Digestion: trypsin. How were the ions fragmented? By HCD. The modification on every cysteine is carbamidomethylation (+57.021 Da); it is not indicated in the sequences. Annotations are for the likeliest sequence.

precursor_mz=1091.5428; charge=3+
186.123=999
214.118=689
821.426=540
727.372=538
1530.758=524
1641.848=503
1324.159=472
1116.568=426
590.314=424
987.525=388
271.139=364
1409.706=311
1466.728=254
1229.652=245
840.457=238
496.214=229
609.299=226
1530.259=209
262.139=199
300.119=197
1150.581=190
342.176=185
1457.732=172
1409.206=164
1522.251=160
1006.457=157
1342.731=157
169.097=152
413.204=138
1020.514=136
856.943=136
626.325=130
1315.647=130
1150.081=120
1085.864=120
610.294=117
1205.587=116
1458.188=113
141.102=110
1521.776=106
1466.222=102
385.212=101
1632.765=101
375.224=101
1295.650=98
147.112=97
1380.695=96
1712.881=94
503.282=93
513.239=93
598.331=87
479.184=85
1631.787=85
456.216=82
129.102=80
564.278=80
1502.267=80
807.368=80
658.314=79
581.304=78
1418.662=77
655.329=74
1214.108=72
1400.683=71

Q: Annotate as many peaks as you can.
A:
147.112 y1
262.139 y2
375.224 y3
503.282 y4
590.314 y5
727.372 y6
840.457 y7
987.525 y8
1116.568 y9
1229.652 y10
1342.731 y11
1641.848 y14
821.426 y14²⁺
1712.881 y15
856.943 y15²⁺
1150.081 y20²⁺
1214.108 y21²⁺
1295.650 y22²⁺
1324.159 y23²⁺
1380.695 y24²⁺
1409.206 y25²⁺
1466.222 y26²⁺
1530.259 y28²⁺
214.118 b2
271.139 b3
342.176 b4
456.216 b5
513.239 b6
626.325 b7
1631.787 b16
129.102 y1-H2O
1205.587 y21-NH3²⁺
1315.647 y23-NH3²⁺
1400.683 y25-NH3²⁺
496.214 b6-NH3
609.299 b7-NH3
186.123 a2
598.331 a7
1085.864 prec-NH3³⁺
141.102 internal AP-CO
169.097 internal AP
300.119 internal PSD
413.204 internal PSDL
655.329 internal PSDLLE
1150.581 y20²⁺ 13C
1409.706 y25²⁺ 13C
1466.728 y26²⁺ 13C
1530.758 y28²⁺ 13C

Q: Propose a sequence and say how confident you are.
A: NVGANGIGYQSNKEQAPSDLLEFLHSQIDK
Match probability: 99%